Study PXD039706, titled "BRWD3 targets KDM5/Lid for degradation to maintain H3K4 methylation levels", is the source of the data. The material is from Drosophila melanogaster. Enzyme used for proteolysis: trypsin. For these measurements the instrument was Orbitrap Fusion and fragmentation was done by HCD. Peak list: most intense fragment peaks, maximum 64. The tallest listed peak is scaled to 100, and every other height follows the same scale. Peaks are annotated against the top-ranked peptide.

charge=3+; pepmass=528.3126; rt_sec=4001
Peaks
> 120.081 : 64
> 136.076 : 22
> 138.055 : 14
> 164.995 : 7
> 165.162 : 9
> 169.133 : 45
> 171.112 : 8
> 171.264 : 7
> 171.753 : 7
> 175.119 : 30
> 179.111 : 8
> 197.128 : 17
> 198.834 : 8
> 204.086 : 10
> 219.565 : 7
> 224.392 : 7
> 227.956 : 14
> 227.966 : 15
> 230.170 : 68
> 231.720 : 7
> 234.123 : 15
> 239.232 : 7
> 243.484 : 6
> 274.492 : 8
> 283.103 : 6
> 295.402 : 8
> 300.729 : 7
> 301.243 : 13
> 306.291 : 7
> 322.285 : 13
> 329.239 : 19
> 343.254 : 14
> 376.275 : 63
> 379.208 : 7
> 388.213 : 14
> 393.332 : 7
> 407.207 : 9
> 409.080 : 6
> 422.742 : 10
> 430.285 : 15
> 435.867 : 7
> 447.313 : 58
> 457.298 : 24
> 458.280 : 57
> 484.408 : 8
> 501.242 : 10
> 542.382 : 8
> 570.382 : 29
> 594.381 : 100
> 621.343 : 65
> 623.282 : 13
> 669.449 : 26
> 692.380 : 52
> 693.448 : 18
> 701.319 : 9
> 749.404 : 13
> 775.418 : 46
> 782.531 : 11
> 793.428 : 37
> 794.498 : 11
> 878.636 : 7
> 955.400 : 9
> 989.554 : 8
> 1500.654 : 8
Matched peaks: y_1 at 376.275, y_2 at 447.313, y_3 at 594.381, y_4 at 693.448, b_1 at 329.239, b_2 at 458.280, b_3 at 621.343, b_4 at 692.380, b_5 at 793.428, b_7 at 989.554, b_5-H2O at 775.418, a_1 at 301.243, a_2 at 430.285, internal PV-CO at 169.133, internal PV at 197.128, imm(F) at 120.081, imm(Y) at 136.076, whole tag at 230.170
Peptide: (tmt)-VEYATPVFAK(tmt) - 0.99
Modifications: a TMT 6/10/11-plex tag on the N-terminus and a TMT 6/10/11-plex tag on K10; Formula: C70[13C]8H121N13[15N]2O19; Precursor error: -0.8 ppm; Share of listed intensity explained: 61%; Cleavages seen: 9 of 9; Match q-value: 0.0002; Order not shown by the fragments: none